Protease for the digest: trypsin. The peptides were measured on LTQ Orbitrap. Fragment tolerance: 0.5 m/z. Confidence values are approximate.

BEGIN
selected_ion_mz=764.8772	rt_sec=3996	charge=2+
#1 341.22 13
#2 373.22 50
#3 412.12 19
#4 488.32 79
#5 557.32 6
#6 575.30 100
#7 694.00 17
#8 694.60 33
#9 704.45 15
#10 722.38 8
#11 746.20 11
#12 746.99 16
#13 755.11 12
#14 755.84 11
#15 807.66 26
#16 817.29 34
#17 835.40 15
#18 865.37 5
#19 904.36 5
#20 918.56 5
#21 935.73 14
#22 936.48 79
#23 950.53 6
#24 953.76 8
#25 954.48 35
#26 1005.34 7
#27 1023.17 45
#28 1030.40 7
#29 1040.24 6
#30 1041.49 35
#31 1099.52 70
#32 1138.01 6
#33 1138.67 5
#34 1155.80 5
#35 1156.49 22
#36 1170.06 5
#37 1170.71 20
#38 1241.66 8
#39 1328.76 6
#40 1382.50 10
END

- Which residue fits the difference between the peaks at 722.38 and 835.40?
  Spacing 113.02 -> leucine or isoleucine (L/I), residue mass 113.08.

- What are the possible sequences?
  1) EASAAYEILSDPEK(+6.02)	almost certain, 99%

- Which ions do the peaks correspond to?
  - y6, 694.60
- y7, 807.66
- y8, 936.48
- y9, 1099.52
- y10, 1170.71
- y11, 1241.66
- y12, 1328.76
- b7, 722.38
- b8, 835.40
- y8-H2O, 918.56
- b4-H2O, 341.22
- b5-H2O, 412.12
- b6-H2O, 575.30
- b7-H2O, 704.45
- b8-H2O, 817.29
- precursor-H2O++, 755.84

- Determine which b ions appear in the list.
  b7 and b8.

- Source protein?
  Mitochondrial protein import protein MAS5 (YDJ1, P25491), residues 49 to 62.

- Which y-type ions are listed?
  y6, y7, y8, y9, y10, y11 and y12.

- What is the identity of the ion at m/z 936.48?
  The signal at m/z 936.48 is annotated y8: the last 8 residues (EILSDPEK), charge 1+.